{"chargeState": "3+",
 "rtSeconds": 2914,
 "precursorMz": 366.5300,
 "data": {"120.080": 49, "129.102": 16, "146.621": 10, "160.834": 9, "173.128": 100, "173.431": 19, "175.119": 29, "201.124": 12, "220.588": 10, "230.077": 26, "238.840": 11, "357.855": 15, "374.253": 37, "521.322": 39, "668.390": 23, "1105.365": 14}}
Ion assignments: 175.119 = y1 +R, 374.253 = y3 +AK, 521.322 = y4 +F, 668.390 = y5 +F, 201.124 = b2 +SL, 173.128 = a2, 230.077 = int. DN, 120.080 = Imm-F
Candidate: SLDNFFAKR [almost certain]
Calculated mass: 1096.5665 Da | Matched intensity: 75% | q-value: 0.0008 | Protein match: Protein CDV3 homolog (CDV3, Q9UKY7) | Residues: 8-16 | Protein's organism: Homo sapiens | Precursor neutral mass: 1096.568 Da | Residues the ladder does not order: S1-L2, D3-N4, A7-K8

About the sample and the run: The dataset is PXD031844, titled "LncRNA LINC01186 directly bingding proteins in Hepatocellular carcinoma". The biological material was derived from Homo sapiens. The peptides result from digestion with trypsin. Mass spectrometer: Orbitrap Fusion. Fragmentation method: HCD.